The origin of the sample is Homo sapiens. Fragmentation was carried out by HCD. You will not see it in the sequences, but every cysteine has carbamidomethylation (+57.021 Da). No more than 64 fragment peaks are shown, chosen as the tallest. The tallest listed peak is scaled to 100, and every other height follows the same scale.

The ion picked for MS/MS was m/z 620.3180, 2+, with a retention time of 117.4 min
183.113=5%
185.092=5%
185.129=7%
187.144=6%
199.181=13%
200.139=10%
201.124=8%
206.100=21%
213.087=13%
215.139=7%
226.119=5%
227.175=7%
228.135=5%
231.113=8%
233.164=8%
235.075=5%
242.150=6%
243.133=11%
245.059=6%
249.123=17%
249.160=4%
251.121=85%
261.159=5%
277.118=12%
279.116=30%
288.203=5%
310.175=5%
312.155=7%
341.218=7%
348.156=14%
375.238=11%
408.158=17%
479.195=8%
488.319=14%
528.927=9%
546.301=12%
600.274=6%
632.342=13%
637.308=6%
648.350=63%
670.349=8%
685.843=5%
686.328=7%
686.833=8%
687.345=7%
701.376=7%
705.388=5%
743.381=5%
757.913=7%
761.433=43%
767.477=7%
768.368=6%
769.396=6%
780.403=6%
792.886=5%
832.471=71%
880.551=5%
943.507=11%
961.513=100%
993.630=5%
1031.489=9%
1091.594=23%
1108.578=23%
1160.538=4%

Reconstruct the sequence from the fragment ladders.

From precursor m/z 620.3180 and charge 2+, the neutral mass comes to 1238.621 Da.

y ladder, read from the C-terminal end, beginning with water plus a proton (19.018):
y2 288.203: +269.185 = possibly L/I + R
y3 375.238: +87.035 = S
y4 488.319: +113.081 = L/I
y5 648.350: +160.031 = C(+57.02)
y6 761.433: +113.083 = L/I
y7 832.471: +71.038 = A
y8 961.513: +129.042 = E
y9 1108.578: +147.065 = F
Step from the last y ion to MH+: 131.05 = M

b series (read from the N-terminus; start 1.007, a proton):
b2 279.116: +278.109 = possibly D + Y, or F + M
b3 408.158: +129.042 = E
b4 479.195: +71.037 = A

The steps fix MFEALCLS[269.185 Da], where a mass stands for residues that they leave open. L = Leu or Ile.

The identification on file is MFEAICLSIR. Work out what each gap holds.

IR weighs 269.185, for the gap of 269.185.
The whole peptide comes to 1238.615 Da, against 1238.621 measured.

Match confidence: very strong, 99%
Fragment assignments: {"y8": 961.513, "a2": 251.121, "y7": 832.471, "y5": 648.350, "y6": 761.433, "b2": 279.116, "y9": 1108.578, "b3": 408.158, "internal FE-28": 249.123, "y4": 488.319, "internal FEA": 348.156, "internal FE": 277.118, "y3": 375.238, "y8-18": 943.507, "internal LS": 201.124, "b4": 479.195, "internal AI": 185.129, "y2": 288.203, "internal LS-18": 183.113}